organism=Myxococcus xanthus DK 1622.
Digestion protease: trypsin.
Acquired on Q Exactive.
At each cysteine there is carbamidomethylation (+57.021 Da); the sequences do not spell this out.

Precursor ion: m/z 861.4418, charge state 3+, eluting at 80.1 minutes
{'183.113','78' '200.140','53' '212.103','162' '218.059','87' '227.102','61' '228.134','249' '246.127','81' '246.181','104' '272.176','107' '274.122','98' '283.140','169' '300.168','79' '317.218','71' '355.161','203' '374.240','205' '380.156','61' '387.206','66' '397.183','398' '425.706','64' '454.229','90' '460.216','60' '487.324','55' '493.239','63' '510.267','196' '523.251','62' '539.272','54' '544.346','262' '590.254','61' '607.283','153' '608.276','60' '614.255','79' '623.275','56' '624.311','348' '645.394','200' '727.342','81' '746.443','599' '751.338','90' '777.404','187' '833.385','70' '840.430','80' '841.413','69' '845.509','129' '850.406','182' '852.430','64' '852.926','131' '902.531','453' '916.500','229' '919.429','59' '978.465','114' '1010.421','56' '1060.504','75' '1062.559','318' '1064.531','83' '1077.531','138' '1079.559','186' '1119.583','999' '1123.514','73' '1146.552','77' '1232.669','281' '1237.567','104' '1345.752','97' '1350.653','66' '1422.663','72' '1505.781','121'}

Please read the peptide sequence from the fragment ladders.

The precursor, m/z 861.4418 with charge state 3+, has neutral mass 2581.304 Da.

y ions in order from the C-terminus, measured from water plus a proton (19.018):
y2 246.181: +227.163 = a gap consistent with K + V
y3 317.218: +71.037 = A
y4 374.240: +57.022 = G
y5 487.324: +113.084 = L/I
y6 544.346: +57.022 = G
y7 645.394: +101.048 = T
y8 746.443: +101.049 = T
y9 845.509: +99.066 = V
y10 902.531: +57.022 = G
y11 1062.559: +160.028 = C(+57.02)
y12 1119.583: +57.024 = G
y13 1232.669: +113.086 = L/I
y14 1345.752: +113.083 = L/I
y15 1505.781: +160.029 = C(+57.02)
Remaining mass between the last y ion and MH+: 1076.53 = residues not identified by this step

b series, read from the N-terminus, beginning at a proton (1.007):
b2 228.134: +227.127 = a gap consistent with A + R, or L/I + N, or Q + V
b(n) 510.267: +282.133 = residues not identified by this step
b(n) 624.311: +114.044 = N
b(n) 850.406: +226.095 = a gap consistent with E + P
b(n) 978.465: +128.059 = Q
b(n) 1077.531: +99.066 = V
b(n) 1237.567: +160.036 = C(+57.02)
b(n) 1350.653: +113.086 = L/I

What the steps support is <227.127><282.133>N<226.095>QVCLLGCGVTTGLGA<227.163>; they leave the rest open. Read L as L or I.

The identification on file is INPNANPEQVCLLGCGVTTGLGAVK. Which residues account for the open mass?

IN weighs 227.127, for the gap of 227.127.
PNA weighs 282.133, for the gap of 282.133.
PE weighs 226.095, for the gap of 226.095.
VK weighs 227.163, for the gap of 227.163.
Its calculated mass is 2581.299 Da, and the precursor gives 2581.304.

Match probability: 0.99
Explained peaks: a2+ = 200.140; internal NP = 212.103; internal GC = 218.059; internal PE = 227.102; b2+ = 228.134; internal CL-CO = 246.127; y2+ = 246.181; internal CL = 274.122; internal PNA = 283.140; y3+ = 317.218; internal PEQ = 355.161; y4+ = 374.240; internal CLL = 387.206; internal NPNA = 397.183; internal PEQV = 454.229; y5+ = 487.324; b5-NH3+ = 493.239; b5+ = 510.267; y6+ = 544.346; b6-NH3+ = 607.283; internal PNANPE = 623.275; b6+ = 624.311; y7+ = 645.394; internal PEQVCL = 727.342; y8+ = 746.443; b8-NH3+ = 833.385; y9+ = 845.509; b8+ = 850.406; y10+ = 902.531; b9+ = 978.465; b10-NH3+ = 1060.504; y11+ = 1062.559; b10+ = 1077.531; y12+ = 1119.583; y13+ = 1232.669; b11+ = 1237.567; y14+ = 1345.752; b12+ = 1350.653; y15+ = 1505.781